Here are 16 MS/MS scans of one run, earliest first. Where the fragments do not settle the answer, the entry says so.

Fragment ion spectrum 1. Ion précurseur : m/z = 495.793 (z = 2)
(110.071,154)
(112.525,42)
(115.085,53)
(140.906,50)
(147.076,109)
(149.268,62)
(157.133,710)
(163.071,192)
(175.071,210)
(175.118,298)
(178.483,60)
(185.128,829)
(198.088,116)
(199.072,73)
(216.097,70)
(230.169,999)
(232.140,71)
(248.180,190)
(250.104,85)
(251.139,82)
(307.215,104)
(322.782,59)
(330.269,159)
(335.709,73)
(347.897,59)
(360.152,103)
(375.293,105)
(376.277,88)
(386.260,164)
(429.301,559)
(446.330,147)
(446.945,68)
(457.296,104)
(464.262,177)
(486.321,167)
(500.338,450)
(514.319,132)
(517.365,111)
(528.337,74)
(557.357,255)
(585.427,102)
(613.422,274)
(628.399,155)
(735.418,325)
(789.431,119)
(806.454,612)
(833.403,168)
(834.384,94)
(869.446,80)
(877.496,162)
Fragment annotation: none
Candidate sequences: no reliable match

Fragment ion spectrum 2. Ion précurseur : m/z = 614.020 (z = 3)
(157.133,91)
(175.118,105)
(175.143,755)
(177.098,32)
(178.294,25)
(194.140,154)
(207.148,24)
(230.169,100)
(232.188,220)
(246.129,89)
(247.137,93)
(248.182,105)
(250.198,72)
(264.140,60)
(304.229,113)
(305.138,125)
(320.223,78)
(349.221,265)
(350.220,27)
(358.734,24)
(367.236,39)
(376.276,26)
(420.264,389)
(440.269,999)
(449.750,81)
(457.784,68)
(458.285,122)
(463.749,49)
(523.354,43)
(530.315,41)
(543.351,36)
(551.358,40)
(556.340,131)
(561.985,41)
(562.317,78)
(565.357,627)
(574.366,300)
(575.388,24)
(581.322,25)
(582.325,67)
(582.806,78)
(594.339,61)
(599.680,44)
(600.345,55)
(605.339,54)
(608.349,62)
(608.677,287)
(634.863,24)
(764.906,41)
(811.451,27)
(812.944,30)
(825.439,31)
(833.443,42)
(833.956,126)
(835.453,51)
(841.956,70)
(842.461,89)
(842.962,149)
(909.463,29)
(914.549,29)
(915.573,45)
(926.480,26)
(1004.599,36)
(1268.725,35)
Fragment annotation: none
Candidate sequences: unassigned

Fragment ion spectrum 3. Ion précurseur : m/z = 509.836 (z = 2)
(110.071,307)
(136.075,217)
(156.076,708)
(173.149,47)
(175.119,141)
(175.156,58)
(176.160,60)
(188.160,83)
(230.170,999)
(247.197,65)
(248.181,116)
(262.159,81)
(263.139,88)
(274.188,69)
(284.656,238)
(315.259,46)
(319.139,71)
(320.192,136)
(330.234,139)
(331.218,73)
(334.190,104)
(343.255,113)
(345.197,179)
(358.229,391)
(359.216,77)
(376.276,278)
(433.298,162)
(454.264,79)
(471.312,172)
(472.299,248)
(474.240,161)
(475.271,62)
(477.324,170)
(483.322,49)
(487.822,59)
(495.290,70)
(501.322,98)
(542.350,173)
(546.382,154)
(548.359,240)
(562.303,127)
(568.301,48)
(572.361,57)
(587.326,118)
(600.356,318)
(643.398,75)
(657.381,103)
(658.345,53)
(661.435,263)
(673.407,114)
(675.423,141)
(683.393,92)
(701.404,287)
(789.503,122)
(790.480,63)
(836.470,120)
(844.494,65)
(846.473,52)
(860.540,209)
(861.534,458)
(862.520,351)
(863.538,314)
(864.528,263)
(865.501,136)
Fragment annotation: none
Candidate sequences: no peptide assigned

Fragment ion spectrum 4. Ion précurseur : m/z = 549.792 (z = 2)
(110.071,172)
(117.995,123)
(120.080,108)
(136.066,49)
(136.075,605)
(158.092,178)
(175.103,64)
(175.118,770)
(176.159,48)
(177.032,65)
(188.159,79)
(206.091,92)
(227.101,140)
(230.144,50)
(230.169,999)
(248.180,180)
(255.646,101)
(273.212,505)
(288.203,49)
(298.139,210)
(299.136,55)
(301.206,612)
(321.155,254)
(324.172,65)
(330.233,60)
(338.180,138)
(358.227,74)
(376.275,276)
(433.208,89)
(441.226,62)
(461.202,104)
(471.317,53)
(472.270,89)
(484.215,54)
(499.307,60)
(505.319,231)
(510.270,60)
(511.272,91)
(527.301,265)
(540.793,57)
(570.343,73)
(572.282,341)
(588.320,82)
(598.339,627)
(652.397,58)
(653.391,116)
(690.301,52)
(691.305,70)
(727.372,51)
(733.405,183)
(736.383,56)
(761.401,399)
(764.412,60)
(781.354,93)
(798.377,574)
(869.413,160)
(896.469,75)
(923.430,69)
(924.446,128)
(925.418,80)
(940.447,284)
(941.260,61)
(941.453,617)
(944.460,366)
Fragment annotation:
* 175.118 = y1
* 338.180 = y2
* 572.282 = y4
* 798.377 = y6
* 301.206 = b1
* 527.301 = b3
* 598.339 = b4
* 761.401 = b5
* 158.092 = y1-NH3
* 321.155 = y2-NH3
* 484.215 = y3-NH3
* 781.354 = y6-NH3
* 273.212 = a1
* 499.307 = a3
* 570.343 = a4
* 733.405 = a5
* 540.793 = p-H2O^2
* 227.101 = int PE
* 298.139 = int PEA
* 461.202 = int PEAY
* 136.075 = imm. Y
* 230.169 = cleaved tag
Candidate sequences:
#1 (+229.16)-APEAYYR, weak, 60%
#2 something else, weak, 40%

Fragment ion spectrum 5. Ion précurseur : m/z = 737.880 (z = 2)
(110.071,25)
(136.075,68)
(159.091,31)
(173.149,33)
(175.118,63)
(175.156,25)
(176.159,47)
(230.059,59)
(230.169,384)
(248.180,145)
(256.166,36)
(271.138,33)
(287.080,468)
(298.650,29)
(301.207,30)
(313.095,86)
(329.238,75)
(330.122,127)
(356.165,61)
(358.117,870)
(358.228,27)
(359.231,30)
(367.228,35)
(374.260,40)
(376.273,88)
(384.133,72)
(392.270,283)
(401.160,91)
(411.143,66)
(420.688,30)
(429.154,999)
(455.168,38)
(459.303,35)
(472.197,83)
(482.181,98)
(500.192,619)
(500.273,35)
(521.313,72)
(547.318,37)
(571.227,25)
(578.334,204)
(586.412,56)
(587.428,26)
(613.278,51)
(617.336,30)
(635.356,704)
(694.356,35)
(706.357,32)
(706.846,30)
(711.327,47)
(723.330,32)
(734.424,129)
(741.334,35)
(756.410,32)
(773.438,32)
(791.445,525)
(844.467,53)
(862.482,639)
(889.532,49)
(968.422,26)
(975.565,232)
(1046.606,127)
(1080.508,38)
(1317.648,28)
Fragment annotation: none
Candidate sequences: no confident match

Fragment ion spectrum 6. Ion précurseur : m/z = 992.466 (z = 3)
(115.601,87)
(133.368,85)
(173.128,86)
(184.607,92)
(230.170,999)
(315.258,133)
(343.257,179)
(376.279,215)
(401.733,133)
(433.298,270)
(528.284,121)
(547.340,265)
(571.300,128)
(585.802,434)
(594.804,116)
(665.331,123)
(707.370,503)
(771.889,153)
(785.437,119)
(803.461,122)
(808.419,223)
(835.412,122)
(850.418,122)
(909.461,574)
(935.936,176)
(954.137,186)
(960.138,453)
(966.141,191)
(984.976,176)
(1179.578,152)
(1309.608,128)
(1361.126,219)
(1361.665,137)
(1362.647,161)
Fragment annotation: none
Candidate sequences: none found

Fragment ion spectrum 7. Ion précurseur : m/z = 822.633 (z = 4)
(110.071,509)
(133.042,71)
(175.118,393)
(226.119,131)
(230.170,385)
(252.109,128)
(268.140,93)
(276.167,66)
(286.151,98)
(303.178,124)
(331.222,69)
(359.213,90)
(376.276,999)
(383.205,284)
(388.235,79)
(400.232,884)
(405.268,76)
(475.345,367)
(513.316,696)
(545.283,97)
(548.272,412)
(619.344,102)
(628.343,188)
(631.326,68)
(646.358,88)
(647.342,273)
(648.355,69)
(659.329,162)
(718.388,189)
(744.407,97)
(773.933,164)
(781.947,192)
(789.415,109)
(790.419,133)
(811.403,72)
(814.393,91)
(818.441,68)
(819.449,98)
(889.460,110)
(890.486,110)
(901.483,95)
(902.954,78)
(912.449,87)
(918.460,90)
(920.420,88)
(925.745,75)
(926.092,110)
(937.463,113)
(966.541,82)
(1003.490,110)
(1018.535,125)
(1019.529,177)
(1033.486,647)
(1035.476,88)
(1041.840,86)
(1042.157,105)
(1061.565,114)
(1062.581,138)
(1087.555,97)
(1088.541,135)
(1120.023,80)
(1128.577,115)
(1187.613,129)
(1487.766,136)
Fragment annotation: none
Candidate sequences: no confident match

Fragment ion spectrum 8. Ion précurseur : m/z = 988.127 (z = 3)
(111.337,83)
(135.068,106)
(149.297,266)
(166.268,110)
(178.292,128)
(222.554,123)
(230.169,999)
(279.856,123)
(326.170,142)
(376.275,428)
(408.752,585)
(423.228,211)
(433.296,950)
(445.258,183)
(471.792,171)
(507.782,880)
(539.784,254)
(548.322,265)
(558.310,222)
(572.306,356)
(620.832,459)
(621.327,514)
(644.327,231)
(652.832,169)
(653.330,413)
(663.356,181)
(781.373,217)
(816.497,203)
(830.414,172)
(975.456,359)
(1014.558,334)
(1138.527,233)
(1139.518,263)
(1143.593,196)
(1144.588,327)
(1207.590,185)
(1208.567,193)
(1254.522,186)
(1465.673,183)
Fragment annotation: none
Candidate sequences: unidentified

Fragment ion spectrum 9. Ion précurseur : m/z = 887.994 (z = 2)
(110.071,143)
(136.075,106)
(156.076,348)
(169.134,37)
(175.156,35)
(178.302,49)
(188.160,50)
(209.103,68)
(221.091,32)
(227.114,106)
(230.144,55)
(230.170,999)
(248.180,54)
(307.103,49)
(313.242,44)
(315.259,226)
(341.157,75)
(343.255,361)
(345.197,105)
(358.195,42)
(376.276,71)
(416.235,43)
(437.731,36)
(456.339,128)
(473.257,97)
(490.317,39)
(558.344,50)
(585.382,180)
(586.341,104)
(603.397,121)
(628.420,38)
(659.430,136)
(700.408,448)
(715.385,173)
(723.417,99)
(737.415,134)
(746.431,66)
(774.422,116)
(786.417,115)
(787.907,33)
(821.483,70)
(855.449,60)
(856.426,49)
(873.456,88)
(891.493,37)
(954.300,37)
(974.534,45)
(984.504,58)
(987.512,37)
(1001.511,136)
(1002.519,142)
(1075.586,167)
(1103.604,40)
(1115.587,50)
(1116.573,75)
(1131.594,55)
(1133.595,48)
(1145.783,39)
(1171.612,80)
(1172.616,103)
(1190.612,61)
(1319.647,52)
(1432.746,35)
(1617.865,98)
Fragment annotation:
* 376.276 = y1
* 490.317 = y2
* 603.397 = y3
* 1075.586 = y7
* 1190.612 = y8
* 1319.647 = y9
* 1432.746 = y10
* 343.255 = b1
* 456.339 = b2
* 585.382 = b3
* 700.408 = b4
* 1172.616 = b8
* 315.259 = a1
* 230.170 = cleaved tag
Candidate sequences:
#1 (+229.16)-IIEDQQESLNK(+229.16), weak, 50%
#2 something else, weak, 50%

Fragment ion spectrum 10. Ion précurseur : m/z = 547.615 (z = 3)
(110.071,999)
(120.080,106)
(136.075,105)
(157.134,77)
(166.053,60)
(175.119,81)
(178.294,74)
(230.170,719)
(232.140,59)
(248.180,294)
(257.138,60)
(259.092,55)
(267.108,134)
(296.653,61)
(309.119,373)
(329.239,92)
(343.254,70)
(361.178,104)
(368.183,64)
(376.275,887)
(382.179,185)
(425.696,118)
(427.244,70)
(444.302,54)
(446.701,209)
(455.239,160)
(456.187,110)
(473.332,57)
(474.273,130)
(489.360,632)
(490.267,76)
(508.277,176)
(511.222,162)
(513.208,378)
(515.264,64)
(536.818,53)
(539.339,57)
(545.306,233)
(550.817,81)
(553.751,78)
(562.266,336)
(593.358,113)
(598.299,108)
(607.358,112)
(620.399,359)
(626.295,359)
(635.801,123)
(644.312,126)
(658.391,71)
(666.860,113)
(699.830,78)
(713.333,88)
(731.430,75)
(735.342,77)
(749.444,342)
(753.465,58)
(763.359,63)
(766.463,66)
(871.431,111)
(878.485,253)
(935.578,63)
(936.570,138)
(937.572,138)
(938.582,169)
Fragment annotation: none
Candidate sequences: unidentified

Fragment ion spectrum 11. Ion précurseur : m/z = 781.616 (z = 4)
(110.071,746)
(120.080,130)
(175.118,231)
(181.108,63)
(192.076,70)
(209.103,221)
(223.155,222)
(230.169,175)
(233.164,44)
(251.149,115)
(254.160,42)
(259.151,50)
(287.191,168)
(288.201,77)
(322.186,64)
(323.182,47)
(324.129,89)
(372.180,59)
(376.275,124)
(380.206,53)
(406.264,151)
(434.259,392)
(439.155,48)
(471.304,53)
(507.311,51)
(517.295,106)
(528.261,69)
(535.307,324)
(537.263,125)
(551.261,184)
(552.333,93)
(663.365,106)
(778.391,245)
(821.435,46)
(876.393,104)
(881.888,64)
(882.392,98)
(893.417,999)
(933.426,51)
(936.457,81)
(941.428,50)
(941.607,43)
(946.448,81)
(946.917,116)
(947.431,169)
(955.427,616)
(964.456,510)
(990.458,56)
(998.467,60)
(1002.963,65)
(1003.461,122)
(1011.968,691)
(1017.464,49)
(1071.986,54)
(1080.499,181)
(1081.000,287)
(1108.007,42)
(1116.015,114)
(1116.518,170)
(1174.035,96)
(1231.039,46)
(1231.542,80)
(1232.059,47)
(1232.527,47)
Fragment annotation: none
Candidate sequences: unknown

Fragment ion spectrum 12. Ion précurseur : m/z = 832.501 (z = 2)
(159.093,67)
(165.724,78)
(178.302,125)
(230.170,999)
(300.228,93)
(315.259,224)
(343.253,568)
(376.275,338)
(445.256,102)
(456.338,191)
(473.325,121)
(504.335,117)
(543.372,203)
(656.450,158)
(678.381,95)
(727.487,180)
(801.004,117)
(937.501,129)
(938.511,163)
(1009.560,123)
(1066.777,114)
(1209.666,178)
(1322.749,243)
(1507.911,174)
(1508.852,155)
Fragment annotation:
* 376.275 = y1
* 504.335 = y2
* 937.501 = y7
* 343.253 = b1
* 456.338 = b2
* 543.372 = b3
* 656.450 = b4
* 727.487 = b5
* 315.259 = a1
* 230.170 = cleaved tag
Candidate sequences:
#1 (+229.16)-LLSLASTASSQK(+229.16), strong, 90%

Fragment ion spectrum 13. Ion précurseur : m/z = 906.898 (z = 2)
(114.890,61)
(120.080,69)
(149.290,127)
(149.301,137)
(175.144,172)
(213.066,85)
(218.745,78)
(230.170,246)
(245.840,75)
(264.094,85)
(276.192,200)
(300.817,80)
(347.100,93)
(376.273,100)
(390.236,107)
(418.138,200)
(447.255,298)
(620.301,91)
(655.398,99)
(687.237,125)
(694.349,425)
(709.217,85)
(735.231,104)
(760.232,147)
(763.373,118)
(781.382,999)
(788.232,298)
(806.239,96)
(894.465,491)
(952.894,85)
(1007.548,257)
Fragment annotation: none
Candidate sequences: unknown

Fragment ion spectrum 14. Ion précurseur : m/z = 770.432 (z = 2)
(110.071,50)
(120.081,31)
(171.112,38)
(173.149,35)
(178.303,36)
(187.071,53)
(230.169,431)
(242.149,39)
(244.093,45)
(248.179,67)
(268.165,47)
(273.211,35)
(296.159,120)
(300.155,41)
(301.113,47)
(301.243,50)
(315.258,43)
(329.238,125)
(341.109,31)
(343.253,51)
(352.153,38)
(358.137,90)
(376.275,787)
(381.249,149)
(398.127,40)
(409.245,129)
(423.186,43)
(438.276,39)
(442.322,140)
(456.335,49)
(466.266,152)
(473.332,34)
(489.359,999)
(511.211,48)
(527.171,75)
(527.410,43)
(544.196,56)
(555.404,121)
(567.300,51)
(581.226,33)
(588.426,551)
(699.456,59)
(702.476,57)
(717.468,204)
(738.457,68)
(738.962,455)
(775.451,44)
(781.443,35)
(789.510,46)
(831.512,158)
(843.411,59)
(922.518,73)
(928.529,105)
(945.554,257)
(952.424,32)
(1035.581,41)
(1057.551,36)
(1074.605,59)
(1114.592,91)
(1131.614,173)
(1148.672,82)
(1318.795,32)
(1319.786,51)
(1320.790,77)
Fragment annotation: none
Candidate sequences: no peptide assigned

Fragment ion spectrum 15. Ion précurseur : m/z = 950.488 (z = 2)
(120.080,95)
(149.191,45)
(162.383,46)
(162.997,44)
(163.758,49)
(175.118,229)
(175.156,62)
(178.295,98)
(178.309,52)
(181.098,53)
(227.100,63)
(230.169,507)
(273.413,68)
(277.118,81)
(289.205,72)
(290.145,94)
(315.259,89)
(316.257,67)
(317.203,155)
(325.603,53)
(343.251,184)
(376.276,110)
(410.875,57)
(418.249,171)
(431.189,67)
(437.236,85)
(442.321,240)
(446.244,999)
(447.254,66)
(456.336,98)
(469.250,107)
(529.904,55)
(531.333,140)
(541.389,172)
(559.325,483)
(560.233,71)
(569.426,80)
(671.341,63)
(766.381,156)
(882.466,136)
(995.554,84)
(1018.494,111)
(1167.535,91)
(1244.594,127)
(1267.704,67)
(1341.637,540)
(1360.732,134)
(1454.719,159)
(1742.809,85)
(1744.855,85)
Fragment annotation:
* 175.118 = y1
* 290.145 = y2
* 1018.494 = y8
* 1244.594 = y10
* 1341.637 = y11
* 1454.719 = y12
* 317.203 = b1
* 446.244 = b2
* 559.325 = b3
* 882.466 = b6
* 995.554 = b7
* 289.205 = a1
* 418.249 = a2
* 531.333 = a3
* 227.100 = int PE
* 437.236 = int ELPP
* 230.169 = cleaved tag
Candidate sequences:
#1 (+229.16)-SELPPELVQQMEDR, strong, 95%

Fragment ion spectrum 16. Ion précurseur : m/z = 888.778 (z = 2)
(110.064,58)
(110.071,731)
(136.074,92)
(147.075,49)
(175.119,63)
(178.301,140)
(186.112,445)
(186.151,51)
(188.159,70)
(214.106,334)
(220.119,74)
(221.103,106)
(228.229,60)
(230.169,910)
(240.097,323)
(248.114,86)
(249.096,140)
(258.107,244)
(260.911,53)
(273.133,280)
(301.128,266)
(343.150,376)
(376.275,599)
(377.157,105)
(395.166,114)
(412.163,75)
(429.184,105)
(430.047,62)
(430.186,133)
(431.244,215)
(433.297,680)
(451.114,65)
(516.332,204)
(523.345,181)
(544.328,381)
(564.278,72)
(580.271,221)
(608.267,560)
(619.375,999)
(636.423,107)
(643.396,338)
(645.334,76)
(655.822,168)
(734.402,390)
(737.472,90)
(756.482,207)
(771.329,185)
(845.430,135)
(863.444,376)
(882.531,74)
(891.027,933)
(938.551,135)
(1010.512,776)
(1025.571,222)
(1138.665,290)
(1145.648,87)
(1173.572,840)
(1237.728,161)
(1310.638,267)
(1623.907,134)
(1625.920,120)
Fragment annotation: none
Candidate sequences: unidentified

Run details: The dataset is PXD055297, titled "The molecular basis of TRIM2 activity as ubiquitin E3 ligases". Organisms in this study: Homo sapiens and Mus musculus. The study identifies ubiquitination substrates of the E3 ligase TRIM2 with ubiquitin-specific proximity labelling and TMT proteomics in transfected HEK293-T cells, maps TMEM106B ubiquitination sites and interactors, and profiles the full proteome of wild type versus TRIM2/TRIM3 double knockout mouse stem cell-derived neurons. Digestion was done with trypsin. MS2 fragmentation method: HCD.